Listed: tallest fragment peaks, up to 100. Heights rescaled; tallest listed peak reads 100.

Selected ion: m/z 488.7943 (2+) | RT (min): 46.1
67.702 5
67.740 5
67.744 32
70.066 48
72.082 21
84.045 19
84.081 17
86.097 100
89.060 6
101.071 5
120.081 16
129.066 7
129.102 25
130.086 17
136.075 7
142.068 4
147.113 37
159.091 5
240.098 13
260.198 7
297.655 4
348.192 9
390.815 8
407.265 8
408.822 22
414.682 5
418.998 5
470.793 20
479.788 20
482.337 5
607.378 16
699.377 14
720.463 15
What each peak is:
y1	147.113
y2	260.198
y3	407.265
y5	607.378
y6	720.463
y1-H2O	129.102
y1-NH3	130.086
b2-NH3	240.098
b6-H2O	699.377
a1	101.071
prec-H2O(2+)	479.788
internal SLF	348.192
imm. Q-NH3	84.045
imm. K-NH3	84.081
imm. L/I	86.097
imm. F	120.081
Best candidate: QQLSLFLK
Estimated probability: 0.99
Intensity explained: 61%
Cleavages seen: 5 of 7
Protein match: DNA primase large subunit (PRI2, P20457)
Location: 356-363
Species: Saccharomyces cerevisiae
Observed mass: 975.574 Da
Residues whose order the peaks leave open: S4-L5

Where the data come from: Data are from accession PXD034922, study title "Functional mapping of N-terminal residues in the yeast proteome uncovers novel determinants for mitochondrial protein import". Sample origin: Saccharomyces cerevisiae. Experimental condition: strain: BY4741; material: cells; genotype: ARD1-protein A tagged; treatment: bait Ard1p (NatA); extract: IgG affinity purification of translating ribosomes (sel-TRAP). The peptides result from digestion with trypsin. Instrument: Q Exactive, HCD.